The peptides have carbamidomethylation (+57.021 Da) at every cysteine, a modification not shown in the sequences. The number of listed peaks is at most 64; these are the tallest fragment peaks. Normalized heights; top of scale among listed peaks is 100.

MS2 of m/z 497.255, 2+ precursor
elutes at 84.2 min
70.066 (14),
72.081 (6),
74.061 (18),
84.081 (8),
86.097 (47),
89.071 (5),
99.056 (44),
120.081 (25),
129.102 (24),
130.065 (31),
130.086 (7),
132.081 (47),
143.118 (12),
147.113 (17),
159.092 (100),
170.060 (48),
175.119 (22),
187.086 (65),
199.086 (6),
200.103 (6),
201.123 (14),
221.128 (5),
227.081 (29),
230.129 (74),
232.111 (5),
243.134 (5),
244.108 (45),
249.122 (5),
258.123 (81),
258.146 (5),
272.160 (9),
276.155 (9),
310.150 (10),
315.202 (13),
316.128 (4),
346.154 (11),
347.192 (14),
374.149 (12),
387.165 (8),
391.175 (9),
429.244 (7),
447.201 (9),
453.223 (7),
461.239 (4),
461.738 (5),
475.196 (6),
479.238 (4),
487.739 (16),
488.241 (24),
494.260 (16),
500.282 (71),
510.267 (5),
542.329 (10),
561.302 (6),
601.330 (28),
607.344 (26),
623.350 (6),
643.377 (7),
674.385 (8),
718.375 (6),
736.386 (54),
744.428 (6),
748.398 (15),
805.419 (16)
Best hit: AWELFAEK (prob. 0.99)
PTMs: none | Chemical formula: C48H68N10O13 | Calculated mass: 992.4967 Da | Share of listed intensity explained: 43% | Bond coverage: 7 of 7 | Protein: Probable phosphatase HAD1 (HAD1, J9VX38) | Location: 76-83 | Stretches of unproven order: none
Peak labels:
70.066 (14) <?>,
72.081 (6) <?>,
74.061 (18) <?>,
84.081 (8) <Imm-K-NH3>,
86.097 (47) <Imm-L/I>,
89.071 (5) <?>,
99.056 (44) <?>,
120.081 (25) <Imm-F>,
129.102 (24) <y1-H2O>,
130.065 (31) <?>,
130.086 (7) <y1-NH3>,
132.081 (47) <?>,
143.118 (12) <?>,
147.113 (17) <y1>,
159.092 (100) <Imm-W>,
170.060 (48) <?>,
175.119 (22) <?>,
187.086 (65) <?>,
199.086 (6) <?>,
200.103 (6) <?>,
201.123 (14) <?>,
221.128 (5) <?>,
227.081 (29) <?>,
230.129 (74) <a2>,
232.111 (5) <?>,
243.134 (5) <internal EL>,
244.108 (45) <?>,
249.122 (5) <?>,
258.123 (81) <b2>,
258.146 (5) <y2-H2O>,
272.160 (9) <?>,
276.155 (9) <y2>,
310.150 (10) <?>,
315.202 (13) <?>,
316.128 (4) <internal WE>,
346.154 (11) <?>,
347.192 (14) <y3>,
374.149 (12) <?>,
387.165 (8) <b3>,
391.175 (9) <?>,
429.244 (7) <?>,
447.201 (9) <?>,
453.223 (7) <y7-NH3++>,
461.239 (4) <internal ELFA>,
461.738 (5) <y7++>,
475.196 (6) <?>,
479.238 (4) <?>,
487.739 (16) <?>,
488.241 (24) <?>,
494.260 (16) <y4>,
500.282 (71) <?>,
510.267 (5) <?>,
542.329 (10) <?>,
561.302 (6) <?>,
601.330 (28) <?>,
607.344 (26) <y5>,
623.350 (6) <?>,
643.377 (7) <?>,
674.385 (8) <?>,
718.375 (6) <y6-H2O>,
736.386 (54) <y6>,
744.428 (6) <?>,
748.398 (15) <?>,
805.419 (16) <?>
Further peaks fit a co-eluting peptide: WGFTPLDR, charge 2, m/z 496.25; its peaks: 175.119 y1, 244.108 b2, 391.175 b3, 500.282 y4, 601.330 y5, 748.398 y6, 805.419 y7

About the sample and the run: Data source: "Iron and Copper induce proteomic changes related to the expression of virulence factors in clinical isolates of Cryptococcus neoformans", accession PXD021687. Organism: Cryptococcus neoformans VNI. Sample conditions: strain: clinical isolate 2807 (VNI); material: cytoplasmic protein extract of yeast cells; medium: minimal medium. Proteins were digested with trypsin. Instrument used: Q Exactive HF.